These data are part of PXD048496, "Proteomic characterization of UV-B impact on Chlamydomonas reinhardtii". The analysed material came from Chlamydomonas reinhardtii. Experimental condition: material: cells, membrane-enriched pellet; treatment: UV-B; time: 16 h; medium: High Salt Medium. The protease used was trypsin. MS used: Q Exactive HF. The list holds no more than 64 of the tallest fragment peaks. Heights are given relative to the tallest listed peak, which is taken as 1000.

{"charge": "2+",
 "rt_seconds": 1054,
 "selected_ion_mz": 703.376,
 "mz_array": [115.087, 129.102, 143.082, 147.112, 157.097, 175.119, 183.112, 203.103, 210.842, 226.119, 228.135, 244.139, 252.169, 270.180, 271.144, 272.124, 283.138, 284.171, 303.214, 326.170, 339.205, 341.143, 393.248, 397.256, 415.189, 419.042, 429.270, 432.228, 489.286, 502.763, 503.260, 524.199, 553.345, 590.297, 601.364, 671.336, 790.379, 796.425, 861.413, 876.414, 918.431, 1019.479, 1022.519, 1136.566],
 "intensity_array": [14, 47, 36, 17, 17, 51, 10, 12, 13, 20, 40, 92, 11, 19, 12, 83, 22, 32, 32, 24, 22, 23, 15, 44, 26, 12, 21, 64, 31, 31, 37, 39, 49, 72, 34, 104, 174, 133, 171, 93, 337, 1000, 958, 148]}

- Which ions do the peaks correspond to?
  147.11 is y1; 284.17 is y2; 397.26 is y3; 553.35 is y5; 796.43 is y7; 1022.52 is y9; 1136.57 is y10; 157.10 is b2; 270.18 is b3; 502.76 is y9-H2O²⁺; 252.17 is b3-H2O; 129.10 is a2; 341.14 is int. NPE

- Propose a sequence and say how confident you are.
  GVLNPEDQGVLHK (confidence 0.99)
Likely also present: AAEITGAAESAMGPK/2 at m/z 702.34, with 143.08 is b2; 272.12 is b3; 432.23 is y4; 503.26 is y5; 590.30 is y6; 790.38 is y8; 861.41 is y9; 918.43 is y10; 1019.48 is y11